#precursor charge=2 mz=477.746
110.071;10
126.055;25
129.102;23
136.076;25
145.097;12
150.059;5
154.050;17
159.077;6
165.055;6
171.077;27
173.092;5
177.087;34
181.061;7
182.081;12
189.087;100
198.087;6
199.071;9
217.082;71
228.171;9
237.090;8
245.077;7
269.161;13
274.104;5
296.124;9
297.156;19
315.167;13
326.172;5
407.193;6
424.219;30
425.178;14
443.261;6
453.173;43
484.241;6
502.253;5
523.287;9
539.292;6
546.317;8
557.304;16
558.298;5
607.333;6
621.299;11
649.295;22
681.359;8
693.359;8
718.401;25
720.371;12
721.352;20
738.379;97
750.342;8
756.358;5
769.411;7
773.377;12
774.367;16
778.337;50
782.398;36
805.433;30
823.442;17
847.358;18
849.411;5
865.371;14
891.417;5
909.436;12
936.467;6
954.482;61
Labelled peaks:
y1 +M 150.059
y2 +S 237.090
y6 782.398
b2 +TA 173.092
b6 718.401
b7 +S 805.433
a2 145.097
precursor 954.482
Proposed peptide: TAFRNKSM
Assignment confidence: 70%
Alternatives: something unlisted (prob. 30%)
Apparently also in the isolation window: SEGGTVKNY (2+), giving y1 182.081, b2 217.082, b3 274.104, y2 296.124, y3 424.219, y4 523.287, y6 681.359, y7 738.379, b8 773.377

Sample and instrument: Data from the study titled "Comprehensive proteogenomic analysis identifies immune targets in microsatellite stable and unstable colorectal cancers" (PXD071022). Sample organism: Homo sapiens. Sample details: material: primary tumor tissue (large intestine); clinical group: colorectal adenocarcinoma; extract: HLA class I peptides (W6/32 immunoprecipitation). There was no protease digestion in this experiment. Which instrument? Orbitrap Ascend.